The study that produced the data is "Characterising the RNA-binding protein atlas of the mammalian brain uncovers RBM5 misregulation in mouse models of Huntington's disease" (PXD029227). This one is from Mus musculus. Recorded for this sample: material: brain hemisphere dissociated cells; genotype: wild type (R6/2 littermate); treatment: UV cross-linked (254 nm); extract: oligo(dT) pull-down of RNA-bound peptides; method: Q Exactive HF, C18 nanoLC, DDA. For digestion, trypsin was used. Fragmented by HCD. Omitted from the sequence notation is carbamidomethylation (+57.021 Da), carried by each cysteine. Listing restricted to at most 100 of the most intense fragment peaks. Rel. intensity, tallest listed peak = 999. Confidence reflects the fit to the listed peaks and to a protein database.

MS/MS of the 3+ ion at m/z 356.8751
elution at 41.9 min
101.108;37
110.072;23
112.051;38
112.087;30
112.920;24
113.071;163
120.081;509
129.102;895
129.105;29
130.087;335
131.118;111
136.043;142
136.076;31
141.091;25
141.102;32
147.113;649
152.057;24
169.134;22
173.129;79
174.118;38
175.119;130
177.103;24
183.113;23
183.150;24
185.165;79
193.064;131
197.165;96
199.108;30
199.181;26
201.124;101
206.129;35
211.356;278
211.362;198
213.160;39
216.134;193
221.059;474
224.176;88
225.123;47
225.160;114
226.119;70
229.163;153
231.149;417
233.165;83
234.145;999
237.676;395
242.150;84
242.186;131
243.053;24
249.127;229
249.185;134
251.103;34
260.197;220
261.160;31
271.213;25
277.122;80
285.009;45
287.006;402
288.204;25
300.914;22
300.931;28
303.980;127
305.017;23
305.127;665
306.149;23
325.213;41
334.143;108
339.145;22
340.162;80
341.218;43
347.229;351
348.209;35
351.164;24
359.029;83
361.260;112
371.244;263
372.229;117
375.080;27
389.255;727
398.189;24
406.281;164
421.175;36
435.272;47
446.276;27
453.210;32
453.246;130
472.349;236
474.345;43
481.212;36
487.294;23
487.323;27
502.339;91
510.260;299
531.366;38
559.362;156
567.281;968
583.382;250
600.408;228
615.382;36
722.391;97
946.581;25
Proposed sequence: KLFIGM[Dioxidation]ISK
Conf.: fairly high
Other possibilities: none in contention
Elemental formula: C49H85N11O13S | Calculated mass: 1067.6049 Da | Mass error: -1.3 ppm | Bonds covered: 7 of 8 | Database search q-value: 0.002 | Protein match: CUGBP Elav-like family member 1 (Celf1, P28659) | Protein's organism: Mus musculus | Precursor neutral mass: 1067.603 Da | Order not fixed by the main ion series: K1-L2
Identified fragments: 147.113: y1; 234.145: y2; 347.229: y3; 174.118: y3²⁺; 510.260: y4; 567.281: y5; 242.186: b2; 389.255: b3; 502.339: b4; 559.362: b5; 722.391: b6; 129.102: y1-H2O; 130.087: y1-NH3; 216.134: y2-H2O; 224.176: b2-H2O; 225.160: b2-NH3; 371.244: b3-H2O; 372.229: b3-NH3; 453.246: b8-NH3²⁺; 101.108: a1; 361.260: a3; 474.345: a4; 531.366: a5; 173.129: internal IS-CO; 183.113: internal IS-H2O; 193.064: internal GM[Dioxidation]-CO; 201.124: internal IS; 221.059: internal GM[Dioxidation]; 233.165: internal LF-CO; 249.127: internal M[Dioxidation]I-CO; 261.160: internal LF; 277.122: internal M[Dioxidation]I; 334.143: internal IGM[Dioxidation]; 421.175: internal GM[Dioxidation]IS; 481.212: internal FIGM[Dioxidation]; 120.081: Imm-F